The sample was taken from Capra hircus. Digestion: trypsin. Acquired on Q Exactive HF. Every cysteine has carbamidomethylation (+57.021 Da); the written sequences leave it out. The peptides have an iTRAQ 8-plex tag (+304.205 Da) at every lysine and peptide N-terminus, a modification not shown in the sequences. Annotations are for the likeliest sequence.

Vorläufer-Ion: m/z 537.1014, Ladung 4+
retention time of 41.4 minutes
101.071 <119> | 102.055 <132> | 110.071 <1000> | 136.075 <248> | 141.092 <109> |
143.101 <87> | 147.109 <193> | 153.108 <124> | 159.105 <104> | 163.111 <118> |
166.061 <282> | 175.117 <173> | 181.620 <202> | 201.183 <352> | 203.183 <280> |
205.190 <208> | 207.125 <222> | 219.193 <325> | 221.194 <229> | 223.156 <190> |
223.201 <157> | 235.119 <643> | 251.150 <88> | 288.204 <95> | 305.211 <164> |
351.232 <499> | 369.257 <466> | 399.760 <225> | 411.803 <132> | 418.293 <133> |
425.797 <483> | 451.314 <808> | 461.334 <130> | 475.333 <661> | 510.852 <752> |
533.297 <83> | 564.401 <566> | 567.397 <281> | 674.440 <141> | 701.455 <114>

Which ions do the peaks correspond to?
y1 +K = 451.314; y2 +I = 564.401; y3 +H = 701.455; y3++ = 351.232; y4++ +P = 399.760; b1++ +K = 369.257; b2++ +L = 425.797; b3++ +V = 475.333; b4++ +A = 510.852; b5++ +I = 567.397; b7++ +VD = 674.440; int(PH) = 235.119; int(HI) = 251.150; immonium H = 110.071; intact tag = 305.211

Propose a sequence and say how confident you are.
KLVAIVDPHIK [99%]

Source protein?
Neutral alpha-glucosidase AB (GANAB, A0A452FP43), residues 484 to 494; number of other genes with the same peptide: 2.